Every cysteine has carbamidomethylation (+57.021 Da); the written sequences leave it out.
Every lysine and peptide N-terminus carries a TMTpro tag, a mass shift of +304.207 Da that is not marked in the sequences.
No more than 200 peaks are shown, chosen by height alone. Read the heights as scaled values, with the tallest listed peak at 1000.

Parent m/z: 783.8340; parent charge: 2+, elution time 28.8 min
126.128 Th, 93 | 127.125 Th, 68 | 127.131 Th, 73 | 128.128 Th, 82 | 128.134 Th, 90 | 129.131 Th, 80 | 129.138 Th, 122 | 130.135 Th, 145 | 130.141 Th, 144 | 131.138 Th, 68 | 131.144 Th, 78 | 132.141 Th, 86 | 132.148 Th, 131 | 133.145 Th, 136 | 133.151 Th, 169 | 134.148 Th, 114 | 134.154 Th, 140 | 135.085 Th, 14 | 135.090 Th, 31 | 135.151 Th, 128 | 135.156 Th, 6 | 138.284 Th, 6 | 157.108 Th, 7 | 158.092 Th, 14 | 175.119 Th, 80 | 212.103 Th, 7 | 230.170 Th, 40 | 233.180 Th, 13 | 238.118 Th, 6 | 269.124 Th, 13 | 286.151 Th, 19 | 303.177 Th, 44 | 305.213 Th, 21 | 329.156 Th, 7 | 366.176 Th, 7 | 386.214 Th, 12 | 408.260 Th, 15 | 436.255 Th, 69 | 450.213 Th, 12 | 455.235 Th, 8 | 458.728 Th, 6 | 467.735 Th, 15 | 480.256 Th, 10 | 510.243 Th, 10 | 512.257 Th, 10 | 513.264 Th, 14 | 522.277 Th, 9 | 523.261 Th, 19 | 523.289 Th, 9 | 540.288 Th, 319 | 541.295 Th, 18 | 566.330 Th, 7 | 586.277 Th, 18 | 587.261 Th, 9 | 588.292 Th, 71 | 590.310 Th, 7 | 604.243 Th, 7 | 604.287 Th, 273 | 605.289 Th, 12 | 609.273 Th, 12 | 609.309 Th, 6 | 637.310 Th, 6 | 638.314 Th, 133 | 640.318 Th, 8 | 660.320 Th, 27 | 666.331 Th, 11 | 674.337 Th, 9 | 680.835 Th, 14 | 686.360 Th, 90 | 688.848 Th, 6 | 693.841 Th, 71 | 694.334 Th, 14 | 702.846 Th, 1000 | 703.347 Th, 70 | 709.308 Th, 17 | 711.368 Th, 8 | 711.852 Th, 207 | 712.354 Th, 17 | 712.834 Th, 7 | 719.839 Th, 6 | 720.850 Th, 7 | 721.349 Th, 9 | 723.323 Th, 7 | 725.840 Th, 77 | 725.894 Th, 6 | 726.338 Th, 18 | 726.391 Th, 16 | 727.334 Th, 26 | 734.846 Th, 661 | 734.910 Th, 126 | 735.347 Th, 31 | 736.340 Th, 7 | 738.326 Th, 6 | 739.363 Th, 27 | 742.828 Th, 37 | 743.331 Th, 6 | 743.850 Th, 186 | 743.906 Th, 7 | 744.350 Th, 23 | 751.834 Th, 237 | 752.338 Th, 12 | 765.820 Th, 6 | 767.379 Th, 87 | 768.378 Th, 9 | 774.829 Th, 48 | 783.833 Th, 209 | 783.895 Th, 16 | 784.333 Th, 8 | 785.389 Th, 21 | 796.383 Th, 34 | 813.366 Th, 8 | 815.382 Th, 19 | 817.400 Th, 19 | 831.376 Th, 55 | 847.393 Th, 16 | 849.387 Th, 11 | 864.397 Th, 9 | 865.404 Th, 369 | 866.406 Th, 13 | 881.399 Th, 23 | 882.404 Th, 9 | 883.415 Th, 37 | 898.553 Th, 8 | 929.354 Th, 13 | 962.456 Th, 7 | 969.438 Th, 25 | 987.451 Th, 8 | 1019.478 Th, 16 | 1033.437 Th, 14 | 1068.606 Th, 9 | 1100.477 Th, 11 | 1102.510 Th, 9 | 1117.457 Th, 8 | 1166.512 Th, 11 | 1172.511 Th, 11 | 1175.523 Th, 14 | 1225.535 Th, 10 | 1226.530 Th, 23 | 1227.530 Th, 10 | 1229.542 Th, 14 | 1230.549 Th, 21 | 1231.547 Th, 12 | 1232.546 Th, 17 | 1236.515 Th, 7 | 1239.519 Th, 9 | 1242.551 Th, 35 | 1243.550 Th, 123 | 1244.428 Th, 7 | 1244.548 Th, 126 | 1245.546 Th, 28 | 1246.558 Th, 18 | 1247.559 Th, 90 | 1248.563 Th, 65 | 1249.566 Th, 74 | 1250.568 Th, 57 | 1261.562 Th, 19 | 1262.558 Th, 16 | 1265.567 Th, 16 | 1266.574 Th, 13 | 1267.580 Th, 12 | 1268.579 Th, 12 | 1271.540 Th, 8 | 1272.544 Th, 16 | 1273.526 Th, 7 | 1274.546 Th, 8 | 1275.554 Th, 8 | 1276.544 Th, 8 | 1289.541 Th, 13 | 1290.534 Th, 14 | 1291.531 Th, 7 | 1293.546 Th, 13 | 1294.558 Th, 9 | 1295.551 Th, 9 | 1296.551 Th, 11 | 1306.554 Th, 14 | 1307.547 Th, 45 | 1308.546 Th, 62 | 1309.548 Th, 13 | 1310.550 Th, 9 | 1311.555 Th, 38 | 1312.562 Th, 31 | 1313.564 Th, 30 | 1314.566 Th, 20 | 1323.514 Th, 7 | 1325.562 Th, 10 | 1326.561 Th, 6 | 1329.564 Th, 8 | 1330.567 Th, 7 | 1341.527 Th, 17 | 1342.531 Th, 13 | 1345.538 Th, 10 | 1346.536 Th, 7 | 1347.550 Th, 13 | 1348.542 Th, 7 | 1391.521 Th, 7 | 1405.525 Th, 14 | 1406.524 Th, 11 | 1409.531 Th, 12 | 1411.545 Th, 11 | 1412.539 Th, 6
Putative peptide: MSDTGS[+79.9663]PGM[+15.9949]QR [99%]
Mods: phosphorylation on S6 and oxidation on M9 | Chemical formula: C52[13C]7H101N16[15N]2O25PS2 | Explained intensity: 53% | Bond coverage: 9 of 10 | Species: Homo sapiens | Neutral mass: 1565.653 Da | Residues the ladder does not order: P7-G8
Peak identities: reporter ion = 126.13, reporter ion = 127.13, reporter ion = 127.13, reporter ion = 128.13, reporter ion = 128.13, reporter ion = 129.13, reporter ion = 129.14, reporter ion = 130.14, reporter ion = 130.14, reporter ion = 131.14, reporter ion = 131.14, reporter ion = 132.14, reporter ion = 132.15, reporter ion = 133.15, reporter ion = 133.15, reporter ion = 134.15, reporter ion = 134.15, reporter ion = 135.15, reporter ion = 135.16, y1-H2O = 157.11, y1-NH3 = 158.09, y1 = 175.12, y2-NH3 = 286.15, y2 = 303.18, whole tag = 305.21, y3-CH4SO = 386.21, a1 = 408.26, b1 = 436.26, y3 = 450.21, b2 = 523.29, y5-CH4SO = 540.29, y5-CH4SO isotope = 541.30, y5-NH3 = 587.26, y5 = 604.29, y5 isotope = 605.29, b3 = 638.31, a4 = 711.37, b4-H2O = 721.35, prec-H3PO4++ = 734.85, prec-H3PO4++ isotope = 735.35, b4 = 739.36, prec-CH4SO++ = 751.83, prec-CH4SO++ isotope = 752.34, prec-H2O++ = 774.83, prec++ = 783.83, prec++ isotope = 784.33, b5 = 796.38, y8-H3PO4 = 831.38, b6-H3PO4 = 865.40, b6-H3PO4 isotope = 866.41, y8 = 929.35, b7-H3PO4 = 962.46, b8-H3PO4 = 1019.48, y10-H3PO4 = 1033.44, b8 = 1117.46, b9-H3PO4 = 1166.51

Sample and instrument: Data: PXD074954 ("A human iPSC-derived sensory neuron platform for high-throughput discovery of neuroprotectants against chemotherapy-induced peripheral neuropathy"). The sample under study is from Homo sapiens. Digestion: trypsin. Instrument used: Orbitrap Ascend. Fragmentation used: HCD.